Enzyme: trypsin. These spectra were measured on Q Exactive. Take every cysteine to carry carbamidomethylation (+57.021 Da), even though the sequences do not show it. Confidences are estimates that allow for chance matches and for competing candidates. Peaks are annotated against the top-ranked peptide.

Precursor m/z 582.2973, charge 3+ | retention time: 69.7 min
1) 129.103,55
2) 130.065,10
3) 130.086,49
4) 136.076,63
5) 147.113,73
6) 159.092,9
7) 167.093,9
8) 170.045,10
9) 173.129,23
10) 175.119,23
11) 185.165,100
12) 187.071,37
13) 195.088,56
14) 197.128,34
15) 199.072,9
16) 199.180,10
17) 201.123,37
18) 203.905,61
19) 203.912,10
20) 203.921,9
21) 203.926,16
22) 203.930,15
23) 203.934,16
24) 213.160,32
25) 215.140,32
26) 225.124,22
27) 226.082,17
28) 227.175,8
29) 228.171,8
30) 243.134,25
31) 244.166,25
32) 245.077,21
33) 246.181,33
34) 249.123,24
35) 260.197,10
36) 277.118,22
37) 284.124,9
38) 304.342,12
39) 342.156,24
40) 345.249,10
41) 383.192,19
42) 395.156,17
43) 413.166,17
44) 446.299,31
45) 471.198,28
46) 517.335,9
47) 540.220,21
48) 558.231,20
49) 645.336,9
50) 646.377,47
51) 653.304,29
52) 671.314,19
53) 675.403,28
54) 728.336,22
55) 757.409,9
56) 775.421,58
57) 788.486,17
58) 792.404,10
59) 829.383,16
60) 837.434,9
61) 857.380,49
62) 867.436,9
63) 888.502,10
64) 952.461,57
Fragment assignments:
y1-H2O 129.103
y1-NH3 130.086
y1 147.113
a2 167.093
y3++ 173.129
internal-GE 187.071
b2 195.088
internal-SI 201.123
y4-NH3++ 215.140
internal-EI-H2O 225.124
y2-H2O 228.171
internal-EI 243.134
y2 246.181
internal-FE-CO 249.123
internal-FE 277.118
b3 342.156
y3 345.249
y4 446.299
b4 471.198
y5 517.335
b5-H2O 540.220
b5 558.231
y6 646.377
b6-H2O 653.304
b6 671.314
b7 728.336
y7-H2O 757.409
y7 775.421
a8 829.383
b8 857.380
y8 888.502
b9-H2O 952.461
Best candidate: GHFESIGEIEEATVVK [99%]
Modified residues: none
Theoretical neutral mass: 1743.8679 Da
Error: +1.2 ppm
Share of listed intensity explained: 59%
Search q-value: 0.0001
Precursor neutral mass: 1743.870 Da